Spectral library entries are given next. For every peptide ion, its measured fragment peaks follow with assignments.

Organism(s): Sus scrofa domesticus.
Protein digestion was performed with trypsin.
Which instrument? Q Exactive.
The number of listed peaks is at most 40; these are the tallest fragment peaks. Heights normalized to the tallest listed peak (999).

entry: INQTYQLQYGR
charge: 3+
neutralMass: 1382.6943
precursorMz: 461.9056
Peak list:
101.07 <230> "imm(Q)"
102.06 <45>
110.07 <63>
120.08 <171>
129.07 <35>
129.10 <166>
130.09 <40>
136.08 <567> "imm(Y)"
147.11 <51>
158.09 <61> "y1-NH3+"
167.06 <105>
173.13 <41>
175.12 <169> "y1+"
183.11 <36>
197.13 <36>
212.10 <49>
215.11 <44> "y2-NH3+"
228.13 <65> "b2+"
232.14 <72> "y2+"
237.12 <37>
242.15 <48> "int(QL)"
243.11 <48> "int(NQ)"
247.11 <40>
249.16 <57>
326.14 <37>
356.19 <47> "b3+"
359.03 <999>
378.18 <38> "y3-NH3+"
395.20 <260> "y3+"
422.20 <39>
429.09 <369>
439.23 <58> "b4-H2O+"
445.12 <40>
457.24 <60> "b4+"
505.25 <42> "y4-H2O+"
506.24 <100> "y4-NH3+"
523.26 <190> "y4+"
636.35 <168> "y5+"
747.37 <57> "y6-NH3+"
764.40 <45> "y6+"
//
Confidence: 0.99